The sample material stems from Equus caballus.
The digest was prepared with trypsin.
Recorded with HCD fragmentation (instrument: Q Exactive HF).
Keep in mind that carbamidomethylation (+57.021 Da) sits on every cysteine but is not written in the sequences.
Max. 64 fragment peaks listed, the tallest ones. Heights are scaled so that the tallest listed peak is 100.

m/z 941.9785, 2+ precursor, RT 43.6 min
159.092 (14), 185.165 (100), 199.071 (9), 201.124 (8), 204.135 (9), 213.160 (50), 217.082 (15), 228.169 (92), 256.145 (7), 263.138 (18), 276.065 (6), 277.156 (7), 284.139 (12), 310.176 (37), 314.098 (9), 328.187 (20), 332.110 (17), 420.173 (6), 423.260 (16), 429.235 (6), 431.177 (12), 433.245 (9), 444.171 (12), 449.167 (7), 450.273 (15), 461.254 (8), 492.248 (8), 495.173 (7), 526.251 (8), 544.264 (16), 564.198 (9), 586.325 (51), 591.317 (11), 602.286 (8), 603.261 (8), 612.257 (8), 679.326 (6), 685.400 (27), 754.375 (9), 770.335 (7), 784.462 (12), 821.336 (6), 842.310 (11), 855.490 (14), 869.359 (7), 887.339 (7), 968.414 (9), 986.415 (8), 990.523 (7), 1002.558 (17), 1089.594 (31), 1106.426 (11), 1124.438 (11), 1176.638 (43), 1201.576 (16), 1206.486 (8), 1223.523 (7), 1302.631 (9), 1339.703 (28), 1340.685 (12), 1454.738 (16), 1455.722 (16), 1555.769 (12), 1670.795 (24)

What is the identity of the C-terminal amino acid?
Lysine, written K.

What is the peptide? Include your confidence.
IVDTDYSSFAVVYIYK
Estimated probability: 99%

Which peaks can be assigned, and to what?
310.176 y2 | 423.260 y3 | 586.325 y4 | 685.400 y5 | 784.462 y6 | 855.490 y7 | 1002.558 y8 | 1089.594 y9 | 1176.638 y10 | 1339.703 y11 | 1454.738 y12 | 1555.769 y13 | 1670.795 y14 | 213.160 b2 | 328.187 b3 | 429.235 b4 | 544.264 b5 | 526.251 b5-H2O | 185.165 a2 | 199.071 DT-H2O internal | 217.082 DT internal | 263.138 VY internal | 277.156 YI internal | 314.098 DTD-H2O internal | 332.110 DTD internal | 431.177 VDTD internal | 433.245 AVVY internal | 495.173 DTDY internal

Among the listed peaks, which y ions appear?
y2, y3, y4, y5, y6, y7, y8, y9, y10, y11, y12, y13 and y14.

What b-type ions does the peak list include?
b2, b3, b4 and b5.

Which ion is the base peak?
m/z 185.165 is a2: the first 2 residues (IV), charge 1+, minus CO.

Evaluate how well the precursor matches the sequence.
Referenced to the computed m/z of 941.9773, the error is +1.3 ppm.